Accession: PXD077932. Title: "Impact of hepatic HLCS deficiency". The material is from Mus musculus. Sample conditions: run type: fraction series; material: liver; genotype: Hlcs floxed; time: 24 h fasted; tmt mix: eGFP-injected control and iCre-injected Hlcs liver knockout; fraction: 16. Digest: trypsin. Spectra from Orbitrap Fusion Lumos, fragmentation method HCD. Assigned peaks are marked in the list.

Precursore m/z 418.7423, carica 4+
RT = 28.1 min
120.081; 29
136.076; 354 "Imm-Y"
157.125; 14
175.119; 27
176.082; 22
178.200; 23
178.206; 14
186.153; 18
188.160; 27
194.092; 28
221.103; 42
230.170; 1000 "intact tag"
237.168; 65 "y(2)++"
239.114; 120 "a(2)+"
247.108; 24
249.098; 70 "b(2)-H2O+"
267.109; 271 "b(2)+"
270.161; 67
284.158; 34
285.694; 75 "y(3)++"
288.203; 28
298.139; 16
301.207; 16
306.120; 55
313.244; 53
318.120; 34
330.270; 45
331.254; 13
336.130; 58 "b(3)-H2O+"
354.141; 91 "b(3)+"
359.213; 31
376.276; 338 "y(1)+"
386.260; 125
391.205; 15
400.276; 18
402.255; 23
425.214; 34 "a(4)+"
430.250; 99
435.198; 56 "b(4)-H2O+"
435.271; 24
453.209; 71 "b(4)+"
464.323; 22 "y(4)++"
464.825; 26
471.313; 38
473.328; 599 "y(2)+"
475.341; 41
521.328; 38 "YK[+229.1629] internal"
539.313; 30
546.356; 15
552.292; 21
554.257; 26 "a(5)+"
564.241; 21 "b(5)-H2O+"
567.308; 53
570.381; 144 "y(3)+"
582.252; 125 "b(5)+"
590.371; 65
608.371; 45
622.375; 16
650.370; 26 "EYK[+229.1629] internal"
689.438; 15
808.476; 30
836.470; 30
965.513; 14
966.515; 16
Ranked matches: {"HESVEYK[+229.1629]PPK[+229.1629]": 0.99}
Modifications: a TMT 6/10/11-plex tag on K7 and a TMT 6/10/11-plex tag on K10 | Calculated monoisotopic mass: 1670.9398 Da | Precursor mass error: +0.2 ppm | Matched intensity: 72% | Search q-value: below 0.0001 | Source protein: Ubiquitin carboxyl-terminal hydrolase 15 (Usp15, Q8R5H1) | Position in protein: 773-782 | Order not fixed by the main ion series: H1-E2